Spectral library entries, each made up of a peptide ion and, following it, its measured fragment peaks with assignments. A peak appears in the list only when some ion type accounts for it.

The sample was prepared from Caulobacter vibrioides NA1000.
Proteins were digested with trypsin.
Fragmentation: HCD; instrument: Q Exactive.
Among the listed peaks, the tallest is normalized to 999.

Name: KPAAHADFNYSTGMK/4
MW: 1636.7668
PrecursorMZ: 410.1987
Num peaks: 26
120.081 317 immonium F
129.102 333 y1-H2O
130.086 220 y1-NH3
136.076 999 immonium Y
147.113 275 y1
159.076 23 internal TG
209.104 44 internal AH
228.098 47 internal STG-H2O
240.134 20 internal PAA
246.109 27 internal STG
262.119 20 internal FN
278.153 88 y2
335.175 207 y3
337.666 104 b7-NH3++
346.180 228 b7++
377.193 48 internal PAAH
419.715 168 b8++
436.222 356 y4
448.228 43 internal PAAHA
468.225 113 b9-NH3++
476.735 224 b9++
523.256 273 y5
563.258 114 internal PAAHAD
686.317 19 y6
838.417 47 b8
952.463 58 b9
Reliability: 0.99